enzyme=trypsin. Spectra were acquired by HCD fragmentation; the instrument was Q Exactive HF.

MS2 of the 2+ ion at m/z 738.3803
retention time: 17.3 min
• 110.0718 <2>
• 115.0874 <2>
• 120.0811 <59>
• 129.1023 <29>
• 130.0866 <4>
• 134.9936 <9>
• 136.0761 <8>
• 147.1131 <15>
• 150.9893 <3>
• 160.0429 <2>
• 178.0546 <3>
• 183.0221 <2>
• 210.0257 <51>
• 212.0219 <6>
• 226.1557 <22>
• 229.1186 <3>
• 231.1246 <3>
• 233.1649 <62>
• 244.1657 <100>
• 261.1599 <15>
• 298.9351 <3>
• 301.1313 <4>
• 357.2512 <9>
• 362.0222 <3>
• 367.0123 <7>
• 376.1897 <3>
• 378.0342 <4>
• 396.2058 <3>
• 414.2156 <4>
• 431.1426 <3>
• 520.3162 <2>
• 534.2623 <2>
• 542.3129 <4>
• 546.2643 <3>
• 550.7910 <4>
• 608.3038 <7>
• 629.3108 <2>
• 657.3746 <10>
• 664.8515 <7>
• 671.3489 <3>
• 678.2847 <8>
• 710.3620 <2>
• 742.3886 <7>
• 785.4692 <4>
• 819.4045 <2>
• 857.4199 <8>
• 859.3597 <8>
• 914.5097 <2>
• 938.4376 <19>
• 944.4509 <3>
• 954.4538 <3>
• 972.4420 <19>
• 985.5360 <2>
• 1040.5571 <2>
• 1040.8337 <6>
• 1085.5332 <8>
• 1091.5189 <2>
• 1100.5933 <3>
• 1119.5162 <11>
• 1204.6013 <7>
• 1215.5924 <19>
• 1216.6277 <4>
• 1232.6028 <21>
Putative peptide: FLDDAEKHYLPK - 0.99
Calculated monoisotopic mass: 1474.7456 Da
Share of listed intensity explained: 71%
Residues the ladder does not order: none
Annotated peaks:
110.0718	imm(H)
120.0811	imm(F)
129.1023	y1-H2O
130.0866	y1-NH3
136.0761	imm(Y)
147.1131	y1
226.1557	y2-H2O
229.1186	int(LD)
233.1649	a2
244.1657	y2
261.1599	b2
301.1313	int(HY)
357.2512	y3
376.1897	b3
414.2156	int(HYL)
431.1426	int(DDAE)
520.3162	y4
542.3129	int(KHYL)
550.7910	y9^2
608.3038	y10^2
657.3746	y5
664.8515	y11^2
785.4692	y6
819.4045	b7
914.5097	y7
938.4376	b8-H2O
985.5360	y8
1091.5189	a9
1100.5933	y9
1119.5162	b9
1204.6013	a10
1215.5924	y10
1232.6028	b10